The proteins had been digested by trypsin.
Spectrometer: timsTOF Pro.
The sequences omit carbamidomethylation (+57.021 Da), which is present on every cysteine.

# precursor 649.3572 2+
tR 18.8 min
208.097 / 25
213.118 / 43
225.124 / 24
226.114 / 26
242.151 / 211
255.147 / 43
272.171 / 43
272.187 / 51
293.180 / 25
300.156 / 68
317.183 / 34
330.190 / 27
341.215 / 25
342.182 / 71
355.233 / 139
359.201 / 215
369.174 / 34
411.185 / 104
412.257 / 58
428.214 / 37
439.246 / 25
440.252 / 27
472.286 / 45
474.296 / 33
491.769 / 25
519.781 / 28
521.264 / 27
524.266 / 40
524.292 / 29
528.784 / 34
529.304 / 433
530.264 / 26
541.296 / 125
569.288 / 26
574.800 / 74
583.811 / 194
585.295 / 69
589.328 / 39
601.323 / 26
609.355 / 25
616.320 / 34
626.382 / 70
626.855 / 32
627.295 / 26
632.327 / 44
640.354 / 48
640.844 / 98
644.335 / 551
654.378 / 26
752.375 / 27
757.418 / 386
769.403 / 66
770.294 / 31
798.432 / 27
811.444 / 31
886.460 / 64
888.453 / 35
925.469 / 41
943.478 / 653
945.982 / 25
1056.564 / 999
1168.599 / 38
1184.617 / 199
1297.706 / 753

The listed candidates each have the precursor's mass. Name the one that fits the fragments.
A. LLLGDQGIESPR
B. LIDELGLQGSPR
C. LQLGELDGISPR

C, peptide LQLGELDGISPR.

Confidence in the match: firm, 99%
Peak identities:
* 272.171 = y2
* 359.201 = y3
* 472.286 = y4
* 529.304 = y5
* 644.335 = y6
* 757.418 = y7
* 886.460 = y8
* 943.478 = y9
* 1056.564 = y10
* 528.784 = y10++
* 1184.617 = y11
* 242.151 = b2
* 355.233 = b3
* 412.257 = b4
* 541.296 = b5
* 654.378 = b6
* 769.403 = b7
* 255.147 = y2-NH3
* 342.182 = y3-NH3
* 925.469 = y9-H2O
* 519.781 = y10-H2O++
* 583.811 = y11-H2O++
* 225.124 = b2-NH3
* 524.266 = b5-NH3
* 752.375 = b7-NH3
* 626.382 = a6
* 640.354 = precursor-H2O++
* 640.844 = precursor-NH3++
* 1297.706 = precursor
* 300.156 = LGE internal
* 428.214 = QLGE internal